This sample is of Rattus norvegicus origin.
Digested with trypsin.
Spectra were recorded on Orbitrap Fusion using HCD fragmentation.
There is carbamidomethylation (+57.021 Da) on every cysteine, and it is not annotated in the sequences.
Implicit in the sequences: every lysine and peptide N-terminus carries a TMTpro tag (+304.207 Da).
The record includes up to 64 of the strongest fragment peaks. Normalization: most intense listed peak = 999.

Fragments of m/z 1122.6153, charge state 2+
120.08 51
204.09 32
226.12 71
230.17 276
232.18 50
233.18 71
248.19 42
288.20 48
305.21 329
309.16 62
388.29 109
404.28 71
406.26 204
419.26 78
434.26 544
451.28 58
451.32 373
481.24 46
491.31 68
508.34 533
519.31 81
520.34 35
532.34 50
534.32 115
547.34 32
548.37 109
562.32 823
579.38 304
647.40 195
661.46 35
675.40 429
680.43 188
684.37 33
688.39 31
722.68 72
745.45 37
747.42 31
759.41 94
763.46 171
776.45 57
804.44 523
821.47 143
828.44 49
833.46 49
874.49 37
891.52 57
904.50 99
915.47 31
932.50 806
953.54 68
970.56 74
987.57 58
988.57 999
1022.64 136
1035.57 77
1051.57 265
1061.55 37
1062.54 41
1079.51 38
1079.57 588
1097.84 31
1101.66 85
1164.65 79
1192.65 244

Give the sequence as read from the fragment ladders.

For precursor m/z 1122.6153 and charge 2+: neutral mass 2243.216 Da.

The y series goes from the C-terminus, and its starting value is water plus a proton (19.018):
y1 451.32: +432.30 = K(+304.21)
y2 508.34: +57.02 = G
y3 579.38: +71.04 = A
y4 680.43: +101.05 = T
Delta (MH+ - last y): 1563.79 = a gap of unknown composition

The b-ion series, read from the N-terminus, with a start of 1.007 (one proton):
b1 434.26: +433.25 = E with the terminal +304.21
b2 562.32: +128.06 = Q
b3 675.40: +113.08 = L/I
b4 804.44: +129.04 = E
b5 932.50: +128.06 = Q
b6 1079.57: +147.07 = F
b7 1192.65: +113.08 = L/I

The complement of y 680.43 lies 372.15 from b 1192.65: perhaps W + W

Together the steps give EQLEQFL[gap 372.15]TAGK, with each open stretch written as its mass. L = Leu or Ile.

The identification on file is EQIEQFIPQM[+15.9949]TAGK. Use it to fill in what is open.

372.15: PQM[+15.9949], 372.147 by calculation
Its calculated mass is 2243.212 Da, and the precursor gives 2243.216.

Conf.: almost certain, 99%
Matched peaks: y1 = 451.32; y2 = 508.34; y3 = 579.38; y4 = 680.43; b1 = 434.26; b2 = 562.32; b3 = 675.40; b4 = 804.44; b5 = 932.50; b6 = 1079.57; b7 = 1192.65; y5-CH4SO = 763.46; y6-CH4SO = 891.52; y7-CH4SO = 988.57; y8-CH4SO = 1101.66; b5-NH3 = 915.47; b6-H2O = 1061.55; b6-NH3 = 1062.54; a1 = 406.26; a2 = 534.32; a3 = 647.40; a4 = 776.45; a5 = 904.50; a6 = 1051.57; a7 = 1164.65; internal PQ = 226.12; immonium F = 120.08; whole tag = 305.21